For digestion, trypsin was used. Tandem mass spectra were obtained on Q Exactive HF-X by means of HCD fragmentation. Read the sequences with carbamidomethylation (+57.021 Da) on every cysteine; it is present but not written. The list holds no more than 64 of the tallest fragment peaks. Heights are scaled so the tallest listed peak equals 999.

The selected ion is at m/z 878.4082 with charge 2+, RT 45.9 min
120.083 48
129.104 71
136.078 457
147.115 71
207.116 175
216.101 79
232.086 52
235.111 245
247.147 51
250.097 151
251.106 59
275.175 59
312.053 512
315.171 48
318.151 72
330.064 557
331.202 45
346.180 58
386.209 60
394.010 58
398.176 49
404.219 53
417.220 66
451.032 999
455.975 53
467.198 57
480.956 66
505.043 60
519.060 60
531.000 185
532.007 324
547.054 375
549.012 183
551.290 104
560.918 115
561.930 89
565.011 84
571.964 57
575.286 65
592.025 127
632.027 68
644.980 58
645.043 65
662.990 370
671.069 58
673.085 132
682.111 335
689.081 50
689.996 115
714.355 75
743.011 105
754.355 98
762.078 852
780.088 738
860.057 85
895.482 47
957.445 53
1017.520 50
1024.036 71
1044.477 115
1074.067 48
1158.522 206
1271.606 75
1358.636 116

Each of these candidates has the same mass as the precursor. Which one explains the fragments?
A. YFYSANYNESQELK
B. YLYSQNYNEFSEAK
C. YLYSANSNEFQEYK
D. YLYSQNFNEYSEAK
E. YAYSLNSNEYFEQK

Choice E, YAYSLNSNEYFEQK.

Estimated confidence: 0.99
Fragment ions: y1 at 147.115, y2 at 275.175, y3 at 404.219, y4 at 551.290, y5 at 714.355, y7 at 957.445, y8 at 1044.477, y9 at 1158.522, y10 at 1271.606, y11 at 1358.636, b2 at 235.111, b3 at 398.176, y1-H2O at 129.104, y3-H2O at 386.209, b4-H2O at 467.198, a2 at 207.116, internal SLN at 315.171, immonium F at 120.083, immonium Y at 136.078